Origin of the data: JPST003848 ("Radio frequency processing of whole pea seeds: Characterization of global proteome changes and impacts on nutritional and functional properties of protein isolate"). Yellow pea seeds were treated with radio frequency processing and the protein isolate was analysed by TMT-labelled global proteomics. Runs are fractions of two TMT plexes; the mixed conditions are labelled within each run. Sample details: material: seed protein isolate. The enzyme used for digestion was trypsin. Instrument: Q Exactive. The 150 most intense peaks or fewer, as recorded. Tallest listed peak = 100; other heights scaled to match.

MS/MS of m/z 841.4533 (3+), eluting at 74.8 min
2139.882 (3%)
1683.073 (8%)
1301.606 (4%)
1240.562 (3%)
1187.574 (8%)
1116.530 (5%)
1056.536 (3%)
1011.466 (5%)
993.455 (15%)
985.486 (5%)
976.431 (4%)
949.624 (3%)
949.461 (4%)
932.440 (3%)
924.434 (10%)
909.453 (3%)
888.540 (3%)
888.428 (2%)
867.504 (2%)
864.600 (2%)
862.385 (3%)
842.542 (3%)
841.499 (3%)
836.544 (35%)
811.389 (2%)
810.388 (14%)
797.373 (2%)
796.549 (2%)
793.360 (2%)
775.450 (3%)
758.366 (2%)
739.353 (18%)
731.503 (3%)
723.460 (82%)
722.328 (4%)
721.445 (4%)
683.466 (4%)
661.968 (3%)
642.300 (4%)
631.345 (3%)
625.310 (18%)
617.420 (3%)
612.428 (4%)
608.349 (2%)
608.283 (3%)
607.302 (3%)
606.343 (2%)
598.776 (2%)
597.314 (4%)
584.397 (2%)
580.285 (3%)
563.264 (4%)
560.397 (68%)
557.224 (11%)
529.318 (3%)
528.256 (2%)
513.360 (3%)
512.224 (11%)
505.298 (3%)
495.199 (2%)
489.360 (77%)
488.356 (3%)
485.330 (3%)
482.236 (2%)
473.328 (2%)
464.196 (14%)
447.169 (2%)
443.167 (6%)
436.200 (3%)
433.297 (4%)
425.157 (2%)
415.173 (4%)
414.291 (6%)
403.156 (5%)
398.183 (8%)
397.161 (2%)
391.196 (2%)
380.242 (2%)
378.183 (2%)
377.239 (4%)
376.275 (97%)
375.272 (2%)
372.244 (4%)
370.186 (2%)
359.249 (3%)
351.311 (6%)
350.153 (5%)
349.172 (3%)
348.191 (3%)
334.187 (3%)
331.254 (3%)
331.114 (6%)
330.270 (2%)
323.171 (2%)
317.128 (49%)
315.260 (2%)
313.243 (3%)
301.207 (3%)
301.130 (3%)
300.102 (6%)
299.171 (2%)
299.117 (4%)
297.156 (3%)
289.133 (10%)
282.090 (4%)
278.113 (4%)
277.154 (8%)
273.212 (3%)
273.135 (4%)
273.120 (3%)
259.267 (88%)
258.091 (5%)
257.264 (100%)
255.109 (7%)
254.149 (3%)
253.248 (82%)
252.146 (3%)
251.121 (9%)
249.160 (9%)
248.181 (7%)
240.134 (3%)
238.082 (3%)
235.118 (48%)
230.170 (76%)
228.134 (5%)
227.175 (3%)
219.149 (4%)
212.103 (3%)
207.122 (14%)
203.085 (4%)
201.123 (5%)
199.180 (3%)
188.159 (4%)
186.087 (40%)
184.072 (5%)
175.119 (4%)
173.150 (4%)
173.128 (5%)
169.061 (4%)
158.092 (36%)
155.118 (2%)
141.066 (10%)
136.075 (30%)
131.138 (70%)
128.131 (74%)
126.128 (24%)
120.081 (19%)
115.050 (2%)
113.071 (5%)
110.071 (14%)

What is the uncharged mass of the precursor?
Taking the proton mass 1.00728 off the m/z and then multiplying by 3 gives 2521.338 Da.

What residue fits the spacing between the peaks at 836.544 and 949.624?
Between the peaks lies a gap of 113.080, matching leucine or isoleucine (L/I), for which the residue mass is 113.084.

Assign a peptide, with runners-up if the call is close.
NAMFVPHYNLNANSIIYALK[TMT6plex], 0.99

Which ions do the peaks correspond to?
110.071: imm. H, 120.081: imm. F, 126.128: reporter ion, 128.131: reporter ion, 131.138: reporter ion, 136.075: imm. Y, 158.092: a2, 169.061: b2-17, 173.128: SI-28 internal, 186.087: b2, 199.180: II-28 internal, 201.123: SI internal, 203.085: AM internal, 207.122: PH-28 internal, 227.175: II internal, 228.134: NL internal, 230.170: cleaved tag, 235.118: PH internal, 249.160: IY-28 internal, 255.109: ANS-18 internal, 273.120: ANS internal, 273.135: HY-28 internal, 277.154: IY internal, 278.113: YN internal, 289.133: a3, 299.117: b3-18, 299.171: LNA internal, 300.102: b3-17, 301.130: HY internal, 317.128: b3, 334.187: VPH internal, 348.191: IYA internal, 350.153: AMF internal, 359.249: y1-17, 376.275: y1, 378.183: MFV internal, 391.196: YNL internal, 398.183: PHY internal, 415.173: HYN internal, 436.200: a4, 447.169: b4-17, 464.196: b4, 489.360: y2, 512.224: PHYN internal, 528.256: HYNL internal, 560.397: y3, 563.264: b5, 625.310: PHYNL internal, 642.300: b6-18, 723.460: y4, 739.353: PHYNLN internal, 797.373: b7, 836.544: y5, 949.624: y6, 1187.574: b10, 1301.606: b11